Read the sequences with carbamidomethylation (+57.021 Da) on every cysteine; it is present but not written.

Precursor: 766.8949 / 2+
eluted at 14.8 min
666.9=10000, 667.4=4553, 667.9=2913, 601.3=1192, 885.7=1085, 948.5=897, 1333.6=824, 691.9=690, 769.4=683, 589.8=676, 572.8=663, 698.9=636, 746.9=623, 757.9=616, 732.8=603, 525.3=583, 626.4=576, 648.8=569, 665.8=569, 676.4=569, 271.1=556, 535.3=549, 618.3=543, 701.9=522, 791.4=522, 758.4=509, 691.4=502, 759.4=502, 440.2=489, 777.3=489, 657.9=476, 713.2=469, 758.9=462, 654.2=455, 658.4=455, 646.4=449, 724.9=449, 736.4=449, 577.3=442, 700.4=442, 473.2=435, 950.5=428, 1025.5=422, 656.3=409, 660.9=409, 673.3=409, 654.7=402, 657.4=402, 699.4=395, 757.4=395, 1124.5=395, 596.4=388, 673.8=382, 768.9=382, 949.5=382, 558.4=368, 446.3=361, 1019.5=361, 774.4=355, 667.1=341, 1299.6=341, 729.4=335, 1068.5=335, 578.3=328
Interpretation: SIPTDASSEKAEKGL (medium, 80%)
Measured neutral mass: 1531.775 Da
Peak assignments: y4 at 446.3, y13(2+) at 666.9, y7-NH3 at 757.4, y7 at 774.4, y9 at 948.5, y9 isotope at 949.5, y10 at 1019.5

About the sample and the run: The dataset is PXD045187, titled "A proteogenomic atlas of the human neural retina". The analysed material came from Homo sapiens. The protease here was chymotrypsin. Acquisition instrument: timsTOF Pro 2. Expect fragment mass errors of up to 0.5 m/z.